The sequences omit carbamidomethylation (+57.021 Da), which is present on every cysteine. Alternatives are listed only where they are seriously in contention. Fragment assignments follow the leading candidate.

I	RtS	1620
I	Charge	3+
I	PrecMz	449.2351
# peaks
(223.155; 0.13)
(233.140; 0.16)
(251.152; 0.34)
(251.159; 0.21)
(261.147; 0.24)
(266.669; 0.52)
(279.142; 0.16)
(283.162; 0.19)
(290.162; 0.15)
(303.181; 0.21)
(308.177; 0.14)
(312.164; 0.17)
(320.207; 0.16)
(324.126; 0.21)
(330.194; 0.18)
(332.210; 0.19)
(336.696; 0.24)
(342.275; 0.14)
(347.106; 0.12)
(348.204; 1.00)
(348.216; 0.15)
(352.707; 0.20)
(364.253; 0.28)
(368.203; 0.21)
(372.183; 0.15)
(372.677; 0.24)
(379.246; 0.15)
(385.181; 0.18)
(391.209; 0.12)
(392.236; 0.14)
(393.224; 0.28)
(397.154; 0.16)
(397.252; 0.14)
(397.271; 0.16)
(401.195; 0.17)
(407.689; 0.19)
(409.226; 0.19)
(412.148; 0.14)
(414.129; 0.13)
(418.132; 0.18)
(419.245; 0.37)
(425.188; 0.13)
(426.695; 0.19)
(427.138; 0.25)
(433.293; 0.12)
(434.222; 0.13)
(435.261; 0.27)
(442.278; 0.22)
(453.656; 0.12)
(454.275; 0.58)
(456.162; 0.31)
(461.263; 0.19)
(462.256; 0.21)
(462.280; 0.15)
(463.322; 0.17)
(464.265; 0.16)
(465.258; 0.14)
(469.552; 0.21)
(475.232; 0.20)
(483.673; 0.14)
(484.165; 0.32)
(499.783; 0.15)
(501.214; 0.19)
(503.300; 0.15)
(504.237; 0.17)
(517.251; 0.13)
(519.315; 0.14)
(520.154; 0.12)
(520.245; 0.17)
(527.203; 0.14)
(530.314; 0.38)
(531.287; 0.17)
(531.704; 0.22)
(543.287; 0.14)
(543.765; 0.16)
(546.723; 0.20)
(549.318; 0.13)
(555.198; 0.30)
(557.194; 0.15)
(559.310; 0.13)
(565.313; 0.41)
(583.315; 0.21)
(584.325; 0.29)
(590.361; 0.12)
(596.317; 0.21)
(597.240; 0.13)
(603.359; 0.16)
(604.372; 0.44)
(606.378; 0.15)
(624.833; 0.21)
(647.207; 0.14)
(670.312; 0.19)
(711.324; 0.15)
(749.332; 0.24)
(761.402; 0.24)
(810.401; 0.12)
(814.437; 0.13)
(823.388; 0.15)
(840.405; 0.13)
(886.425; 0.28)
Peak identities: y3 397.252; y4 454.275; y5 583.315; y6^2+ 372.183; y7^2+ 407.689; y11^2+ 624.833; b3 348.204; b5^2+ 266.669; b6 603.359; b9^2+ 475.232; b10^2+ 543.765; y3-18 379.246; y5-18 565.313; y5-18^2+ 283.162; b3-18 330.194; a3 320.207; internal-HIAA 393.224
Match: PLHIAACEGHLK (98%)
Mods: only the fixed ones
Elemental formula: C59H96N18O16S
Mass error: -10.2 ppm
Share of listed intensity explained: 24%
Cleavages seen: 8 of 11
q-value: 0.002
Cleavage: one end was not made by the enzyme
Order not fixed by the main ion series: L2-H3, I4-A5, L11-K12

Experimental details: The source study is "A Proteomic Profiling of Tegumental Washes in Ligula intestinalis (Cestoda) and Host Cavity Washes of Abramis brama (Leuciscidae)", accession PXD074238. Proteolytic enzyme: trypsin. Mass spectrometer used: timsTOF Pro.